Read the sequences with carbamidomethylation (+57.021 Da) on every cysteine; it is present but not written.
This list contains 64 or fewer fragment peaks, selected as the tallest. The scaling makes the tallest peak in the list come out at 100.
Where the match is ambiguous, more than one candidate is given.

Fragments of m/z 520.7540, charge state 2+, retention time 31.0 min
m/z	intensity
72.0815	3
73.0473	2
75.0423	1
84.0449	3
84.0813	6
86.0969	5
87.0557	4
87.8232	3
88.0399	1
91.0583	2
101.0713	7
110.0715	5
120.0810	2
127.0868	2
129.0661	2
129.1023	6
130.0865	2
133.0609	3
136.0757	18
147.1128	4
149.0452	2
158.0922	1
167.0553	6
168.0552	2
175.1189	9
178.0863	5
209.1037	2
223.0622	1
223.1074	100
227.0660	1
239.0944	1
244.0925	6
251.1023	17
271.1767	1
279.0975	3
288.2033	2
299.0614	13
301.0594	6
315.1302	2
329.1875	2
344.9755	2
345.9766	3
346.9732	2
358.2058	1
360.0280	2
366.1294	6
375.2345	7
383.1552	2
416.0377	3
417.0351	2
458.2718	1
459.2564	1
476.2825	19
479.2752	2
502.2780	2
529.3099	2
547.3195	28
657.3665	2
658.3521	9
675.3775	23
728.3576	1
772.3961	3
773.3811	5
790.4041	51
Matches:
* SYDQATSLR: 99%
Mods: none | Elemental formula: C43H69N13O17 | Monoisotopic mass: 1039.4934 Da | Precursor mass error: +0.0 ppm | Bond coverage: 7 of 8 | Protein: Carbonic anhydrase 2 (CA2, P00918) | Position in protein: 50-58 | Precursor neutral mass: 1039.493 Da | Residues whose order the peaks leave open: S1-Y2
Interpreted peaks: y1+ (175.12) | y2+ (288.20) | y3+ (375.23) | y4+ (476.28) | y5+ (547.32) | y6+ (675.38) | y7+ (790.40) | b2+ (251.10) | b3+ (366.13) | y1-NH3+ (158.09) | y2-NH3+ (271.18) | y3-NH3+ (358.21) | y4-H2O+ (458.27) | y4-NH3+ (459.26) | y5-H2O+ (529.31) | y6-H2O+ (657.37) | y6-NH3+ (658.35) | y6-H2O++ (329.19) | y7-H2O+ (772.40) | y7-NH3+ (773.38) | a2+ (223.11) | internal DQ (244.09) | internal YD (279.10) | internal DQA (315.13) | immonium Q-NH3 (84.04) | immonium L/I (86.10) | immonium D (88.04) | immonium Q (101.07) | immonium Y (136.08)

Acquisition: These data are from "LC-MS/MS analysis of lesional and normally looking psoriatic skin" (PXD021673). Sample source (organism): Homo sapiens. Recorded for this sample: material: healthy skin; clinical group: healthy volunteer. Proteolysis: trypsin. Tandem mass spectra were obtained on Q Exactive by means of HCD fragmentation.